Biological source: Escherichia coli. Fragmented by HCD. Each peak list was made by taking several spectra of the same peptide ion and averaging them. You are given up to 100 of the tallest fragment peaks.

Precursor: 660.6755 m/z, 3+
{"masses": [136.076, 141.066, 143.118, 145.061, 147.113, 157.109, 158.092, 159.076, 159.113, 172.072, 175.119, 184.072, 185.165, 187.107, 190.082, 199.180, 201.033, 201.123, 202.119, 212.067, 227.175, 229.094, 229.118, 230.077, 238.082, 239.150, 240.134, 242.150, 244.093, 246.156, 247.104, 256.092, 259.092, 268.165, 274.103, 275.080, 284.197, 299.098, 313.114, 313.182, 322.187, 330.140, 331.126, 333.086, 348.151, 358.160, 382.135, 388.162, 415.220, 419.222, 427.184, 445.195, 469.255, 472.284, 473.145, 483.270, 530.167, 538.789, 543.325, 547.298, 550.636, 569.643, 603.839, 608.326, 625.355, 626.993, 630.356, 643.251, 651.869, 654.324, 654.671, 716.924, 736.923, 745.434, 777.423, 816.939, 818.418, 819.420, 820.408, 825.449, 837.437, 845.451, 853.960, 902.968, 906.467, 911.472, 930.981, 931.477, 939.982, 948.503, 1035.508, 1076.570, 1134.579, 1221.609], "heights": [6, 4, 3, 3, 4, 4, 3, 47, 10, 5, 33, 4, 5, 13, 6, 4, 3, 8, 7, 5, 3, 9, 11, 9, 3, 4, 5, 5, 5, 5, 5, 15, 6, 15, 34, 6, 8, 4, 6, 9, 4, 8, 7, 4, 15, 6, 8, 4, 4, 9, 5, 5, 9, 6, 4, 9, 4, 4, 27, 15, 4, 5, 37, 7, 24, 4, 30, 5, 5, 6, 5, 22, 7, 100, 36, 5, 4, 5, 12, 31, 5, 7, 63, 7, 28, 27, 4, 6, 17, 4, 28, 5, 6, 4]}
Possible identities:
1) TGDGC(cam)GLLLQKPDRFFR | 99%
Modified residues: carbamidomethylation on C5; Molecular formula: C87H138N26O25S; Calculated monoisotopic mass: 1979.0047 Da; Intensity explained: 64%; Species: Escherichia coli
Peak annotations: 175.119: y1 | 322.187: y2 | 469.255: y3 | 625.355: y4 | 313.182: y4²⁺ | 837.437: y6 | 419.222: y6²⁺ | 483.270: y7²⁺ | 547.298: y8²⁺ | 603.839: y9²⁺ | 716.924: y11²⁺ | 745.434: y12²⁺ | 825.449: y13²⁺ | 853.960: y14²⁺ | 569.643: y14³⁺ | 911.472: y15²⁺ | 939.982: y16²⁺ | 626.993: y16³⁺ | 159.076: b2 | 274.103: b3 | 331.126: b4 | 157.109: y1-H2O | 158.092: y1-NH3 | 608.326: y4-NH3 | 819.420: y6-H2O | 820.408: y6-NH3 | 948.503: y7-NH3 | 1076.570: y8-NH3 | 538.789: y8-NH3²⁺ | 651.869: y10-NH3²⁺ | 736.923: y12-NH3²⁺ | 816.939: y13-NH3²⁺ | 845.451: y14-NH3²⁺ | 902.968: y15-NH3²⁺ | 930.981: y16-H2O²⁺ | 931.477: y16-NH3²⁺ | 141.066: b2-H2O | 256.092: b3-H2O | 313.114: b4-H2O | 473.145: b5-H2O | 530.167: b6-H2O | 643.251: b7-H2O | 654.671: p-H2O³⁺ | 199.180: int LL-CO | 227.175: int LL | 230.077: int GDG | 242.150: int LQ | 275.080: int GC(cam)G | 284.197: int GLL | 333.086: int DGC(cam) | 388.162: int GC(cam)GL